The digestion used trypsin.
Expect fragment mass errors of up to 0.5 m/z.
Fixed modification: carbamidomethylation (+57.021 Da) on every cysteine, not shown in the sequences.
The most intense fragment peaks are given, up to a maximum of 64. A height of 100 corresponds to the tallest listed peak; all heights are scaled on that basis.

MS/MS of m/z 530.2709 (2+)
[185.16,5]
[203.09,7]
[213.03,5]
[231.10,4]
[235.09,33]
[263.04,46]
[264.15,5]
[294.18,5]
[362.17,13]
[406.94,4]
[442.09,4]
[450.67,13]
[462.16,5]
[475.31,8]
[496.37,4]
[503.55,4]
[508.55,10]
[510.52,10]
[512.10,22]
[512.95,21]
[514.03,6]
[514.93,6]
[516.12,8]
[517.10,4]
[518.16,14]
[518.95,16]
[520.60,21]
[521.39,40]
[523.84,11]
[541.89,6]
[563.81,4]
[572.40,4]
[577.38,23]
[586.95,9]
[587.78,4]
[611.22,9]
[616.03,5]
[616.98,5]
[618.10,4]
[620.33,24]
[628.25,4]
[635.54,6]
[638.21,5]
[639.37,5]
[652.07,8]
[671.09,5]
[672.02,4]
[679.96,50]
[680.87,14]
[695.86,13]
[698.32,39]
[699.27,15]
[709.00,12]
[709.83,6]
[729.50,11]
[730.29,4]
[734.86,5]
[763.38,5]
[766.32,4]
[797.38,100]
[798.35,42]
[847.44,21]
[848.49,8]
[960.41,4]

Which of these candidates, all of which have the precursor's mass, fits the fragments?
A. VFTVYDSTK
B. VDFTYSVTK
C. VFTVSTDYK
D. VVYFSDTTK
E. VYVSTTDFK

E, which is VYVSTTDFK. How many b and y ions match? 3 for A, 3 for B, 3 for C, 3 for D and 9 for E.

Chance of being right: 99%
Peak assignments:
y7: 797.38
b2: 263.04
y7 isotope: 798.35
prec-H2O^2: 521.39
y6: 698.32
a2: 235.09
y6 isotope: 699.27
b3: 362.17
y5: 611.22
y2: 294.18
y8: 960.41
b7: 766.32